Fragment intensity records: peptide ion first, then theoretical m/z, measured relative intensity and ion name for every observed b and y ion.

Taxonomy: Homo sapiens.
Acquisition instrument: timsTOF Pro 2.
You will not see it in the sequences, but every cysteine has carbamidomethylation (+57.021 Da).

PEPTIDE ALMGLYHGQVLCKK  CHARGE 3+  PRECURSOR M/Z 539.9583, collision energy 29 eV
185.128 [298] (b2)
275.208 [515] (y2)
435.238 [365] (y3)
485.269 [649] (y8++)
548.323 [328] (y4)
566.800 [999] (y9++)
623.342 [149] (y10++)
647.391 [350] (y5)
651.853 [425] (y11++)
717.373 [276] (y12++)
775.449 [82] (y6)
832.471 [350] (y7)
969.530 [418] (y8)
1132.593 [97] (y9)
1302.699 [75] (y11)

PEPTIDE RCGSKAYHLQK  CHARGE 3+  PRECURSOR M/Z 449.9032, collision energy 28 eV
275.171 [489] (y2)
344.692 [468] (y5++)
374.160 [468] (b3)
388.255 [287] (y3)
461.193 [893] (b4)
480.727 [744] (b8++)
525.314 [446] (y4)
537.269 [106] (b9++)
589.287 [617] (b5)
596.301 [999] (y10++)
601.298 [266] (b10++)
660.325 [117] (b6)
688.378 [298] (y5)
759.415 [340] (y6)
823.388 [531] (b7)

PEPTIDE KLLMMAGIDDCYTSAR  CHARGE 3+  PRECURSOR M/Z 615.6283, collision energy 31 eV
299.153 [240] (y5++)
333.188 [246] (y3)
355.270 [491] (b3)
434.236 [944] (y4)
486.311 [197] (b4)
487.264 [339] (b9++)
494.195 [126] (y8++)
550.737 [207] (y9++)
597.299 [999] (y5)
617.351 [491] (b5)
688.388 [76] (b6)
745.410 [377] (b7)
757.330 [224] (y6)
858.494 [147] (b8)
872.357 [202] (y7)
973.521 [218] (b9)
987.384 [60] (y8)
1088.548 [126] (b10)
1100.468 [229] (y9)
1157.489 [235] (y10)
1248.578 [349] (b11)

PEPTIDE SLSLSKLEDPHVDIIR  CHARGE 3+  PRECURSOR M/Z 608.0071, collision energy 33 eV
288.155 [815] (b3)
376.724 [640] (y6++)
401.239 [695] (b4)
401.287 [423] (y3)
425.251 [673] (y7++)
487.264 [434] (b9++)
488.271 [489] (b5)
516.314 [315] (y4)
603.828 [326] (y10++)
604.320 [358] (b11++)
615.382 [510] (y5)
616.366 [999] (b6)
752.441 [315] (y6)
767.933 [261] (y13++)
849.494 [717] (y7)
858.493 [141] (b8)
964.521 [109] (y8)
973.520 [109] (b9)

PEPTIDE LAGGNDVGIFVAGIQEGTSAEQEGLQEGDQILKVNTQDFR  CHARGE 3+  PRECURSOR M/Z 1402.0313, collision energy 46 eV
322.187 [382] (y2)
437.214 [162] (y3)
528.241 [441] (b6)
681.380 [999] (y11++)
780.363 [720] (y6)
797.415 [852] (b9)
1043.552 [353] (b11)
1045.529 [470] (y18++)
1109.559 [147] (y19++)
1120.611 [162] (y9)
1171.611 [323] (b13)
1284.695 [162] (b14)
1332.149 [353] (y24++)
1396.670 [735] (y25++)
1460.700 [602] (y26++)
1545.752 [147] (y28++)
1630.805 [147] (y30++)

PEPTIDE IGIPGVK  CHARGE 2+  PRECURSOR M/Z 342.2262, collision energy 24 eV
246.181 [36] (y2)
303.203 [265] (y3)
400.255 [999] (y4)
513.340 [71] (y5)
570.361 [188] (y6)

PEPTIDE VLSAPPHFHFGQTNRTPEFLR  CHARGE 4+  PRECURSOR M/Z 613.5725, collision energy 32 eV
300.192 [197] (b3)
659.838 [999] (b12++)
659.847 [385] (y11++)
661.367 [745] (y5)
733.381 [704] (y12++)
762.414 [82] (y6)
801.910 [295] (y13++)
875.445 [475] (y14++)
944.484 [82] (b17++)
992.500 [229] (y16++)
1041.027 [82] (y17++)

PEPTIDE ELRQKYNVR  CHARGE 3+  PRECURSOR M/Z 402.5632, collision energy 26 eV
274.187 [210] (y2)
388.230 [611] (y3)
399.235 [329] (b3)
409.730 [83] (b6++)
482.278 [202] (y7++)
516.285 [163] (b8++)
527.294 [254] (b4)
538.820 [396] (y8++)
551.294 [999] (y4)
655.389 [151] (b5)
679.389 [147] (y5)
807.447 [166] (y6)

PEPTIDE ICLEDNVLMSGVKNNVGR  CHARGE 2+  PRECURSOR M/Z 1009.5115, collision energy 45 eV
331.209 [932] (y3)
516.249 [488] (b4)
559.295 [577] (y5)
631.276 [999] (b5)
1174.636 [621] (y11)
1631.817 [511] (y15)

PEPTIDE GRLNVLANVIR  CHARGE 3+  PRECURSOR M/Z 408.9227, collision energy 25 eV
288.203 [485] (y2)
327.214 [495] (b3)
387.271 [109] (y3)
441.257 [435] (b4)
501.314 [594] (y4)
540.325 [969] (b5)
572.352 [999] (y5)
584.370 [218] (y10++)
653.409 [99] (b6)
685.436 [574] (y6)
724.446 [218] (b7)
838.489 [267] (b8)

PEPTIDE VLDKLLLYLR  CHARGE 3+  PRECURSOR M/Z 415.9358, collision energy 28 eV
451.266 [845] (y3)
456.282 [645] (b4)
459.810 [676] (y7++)
564.350 [707] (y4)
677.434 [907] (y5)
682.450 [184] (b6)
790.519 [999] (y6)
918.614 [400] (y7)
1033.641 [154] (y8)

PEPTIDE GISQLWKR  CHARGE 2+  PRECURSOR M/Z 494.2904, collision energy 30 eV
175.119 [229] (y1)
258.145 [85] (b3)
303.214 [322] (y2)
489.293 [889] (y3)
499.287 [474] (b5)
602.377 [999] (y4)
730.436 [466] (y5)
817.468 [872] (y6)
930.552 [85] (y7)

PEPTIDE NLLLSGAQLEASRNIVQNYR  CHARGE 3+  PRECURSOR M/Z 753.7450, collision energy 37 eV
341.218 [999] (b3)
679.352 [160] (y5)
792.436 [136] (y6)
859.950 [703] (y15++)
903.466 [382] (y16++)
906.479 [333] (y7)
960.008 [542] (y17++)
961.526 [481] (b18++)
1016.550 [789] (y18++)
1039.578 [506] (b10)
1110.615 [136] (b11)

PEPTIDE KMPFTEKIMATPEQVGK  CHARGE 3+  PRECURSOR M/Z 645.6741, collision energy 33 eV
303.203 [174] (y3)
480.745 [412] (y9++)
560.304 [103] (y5)
601.334 [999] (y11++)
605.312 [166] (b5)
657.357 [309] (y6)
716.379 [95] (y13++)
758.404 [619] (y7)
789.913 [301] (y14++)
838.440 [270] (y15++)
862.449 [206] (b7)
903.960 [230] (y16++)
960.482 [159] (y9)
1073.566 [174] (y10)
1177.611 [87] (b10)
1201.661 [166] (y11)
1504.754 [79] (b13)
1578.820 [412] (y14)